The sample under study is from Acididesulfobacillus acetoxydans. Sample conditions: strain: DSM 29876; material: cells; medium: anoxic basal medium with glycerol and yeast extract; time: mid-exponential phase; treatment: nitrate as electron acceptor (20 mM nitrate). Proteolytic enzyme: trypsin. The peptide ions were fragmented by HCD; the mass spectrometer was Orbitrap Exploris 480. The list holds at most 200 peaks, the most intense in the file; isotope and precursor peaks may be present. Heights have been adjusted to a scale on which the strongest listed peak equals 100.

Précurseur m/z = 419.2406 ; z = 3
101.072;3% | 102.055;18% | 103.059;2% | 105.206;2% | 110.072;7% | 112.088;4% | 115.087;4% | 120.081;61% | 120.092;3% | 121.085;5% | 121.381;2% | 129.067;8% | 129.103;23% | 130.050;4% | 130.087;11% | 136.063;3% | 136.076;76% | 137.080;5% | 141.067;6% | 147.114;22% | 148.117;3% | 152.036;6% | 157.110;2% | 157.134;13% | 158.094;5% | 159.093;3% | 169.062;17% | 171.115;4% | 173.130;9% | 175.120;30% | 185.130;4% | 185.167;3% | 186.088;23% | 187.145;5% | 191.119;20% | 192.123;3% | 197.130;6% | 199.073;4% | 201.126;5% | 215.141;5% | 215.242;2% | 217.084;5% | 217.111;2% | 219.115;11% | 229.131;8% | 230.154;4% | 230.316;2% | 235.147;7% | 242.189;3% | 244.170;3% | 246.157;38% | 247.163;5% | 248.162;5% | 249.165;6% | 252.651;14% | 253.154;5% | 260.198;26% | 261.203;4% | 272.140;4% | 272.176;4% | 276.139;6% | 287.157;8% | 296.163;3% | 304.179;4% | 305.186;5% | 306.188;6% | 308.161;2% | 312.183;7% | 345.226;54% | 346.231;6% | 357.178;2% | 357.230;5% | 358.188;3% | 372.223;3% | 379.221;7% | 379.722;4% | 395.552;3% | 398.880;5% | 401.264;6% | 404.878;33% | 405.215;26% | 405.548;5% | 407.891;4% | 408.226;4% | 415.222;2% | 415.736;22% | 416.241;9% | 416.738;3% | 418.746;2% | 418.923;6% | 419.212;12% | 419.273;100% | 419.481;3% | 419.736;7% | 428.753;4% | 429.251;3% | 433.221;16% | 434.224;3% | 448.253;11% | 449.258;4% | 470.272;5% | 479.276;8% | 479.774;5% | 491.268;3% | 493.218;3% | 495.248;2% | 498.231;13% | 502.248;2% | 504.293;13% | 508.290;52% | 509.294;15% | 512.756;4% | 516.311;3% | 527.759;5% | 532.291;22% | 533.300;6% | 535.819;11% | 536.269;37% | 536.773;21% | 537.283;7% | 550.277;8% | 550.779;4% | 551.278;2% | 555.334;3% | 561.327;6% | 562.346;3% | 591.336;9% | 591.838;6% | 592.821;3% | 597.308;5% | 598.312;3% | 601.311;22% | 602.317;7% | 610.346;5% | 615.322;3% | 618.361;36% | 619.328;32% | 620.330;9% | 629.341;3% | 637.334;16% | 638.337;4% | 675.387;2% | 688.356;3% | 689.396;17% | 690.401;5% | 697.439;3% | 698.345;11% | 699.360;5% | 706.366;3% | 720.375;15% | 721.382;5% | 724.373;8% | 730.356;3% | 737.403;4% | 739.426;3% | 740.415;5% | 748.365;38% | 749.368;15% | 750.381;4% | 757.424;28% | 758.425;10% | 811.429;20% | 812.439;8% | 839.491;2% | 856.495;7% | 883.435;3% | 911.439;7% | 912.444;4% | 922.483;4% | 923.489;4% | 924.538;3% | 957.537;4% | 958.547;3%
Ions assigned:
- y1 +K, 147.11
- y2 +L, 260.20
- y6, 757.42
- y6 2+, 379.22
- y7 +V, 856.50
- y7 2+, 428.75
- y8 +T, 957.54
- y8 2+, 479.28
- y9 2+ +L, 535.82
- b2 +GQ, 186.09
- y1-H2O, 129.10
- y1-NH3, 130.09
- y2-H2O, 242.19
- y6-H2O, 739.43
- y8-H2O 2+, 470.27
- y10-NH3 2+, 591.34
- b2-NH3, 169.06
- a2, 158.09
- imm Q, 101.07
- imm E, 102.06
- imm R-NH3, 112.09
- imm E 13C, 103.06
- y1 13C, 148.12
- y2 13C, 261.20
- y6 2+ 13C, 379.72
- y7 2+ 13C, 429.25
- y8 2+ 13C, 479.77
- y10-NH3 2+ 13C, 591.84
- y6 13C, 758.43
- y8 13C, 958.55
Top hit: GQLTVPREDLK (probable, 90%)
PTMs: none
Calculated monoisotopic mass: 1254.6932 Da
Mass error: +5.4 ppm
Backbone bonds with an ion: 6 of 10
Measured neutral mass: 1254.700 Da
Apparently also in the isolation window: FREVSEYVAR, charge 3, m/z 419.22; its peaks: y1 175.12, y2 246.16, b2 304.18, y3 345.23, b3 433.22, y4 508.29, b4 532.29, b5 619.33, y5 637.33, b6 748.37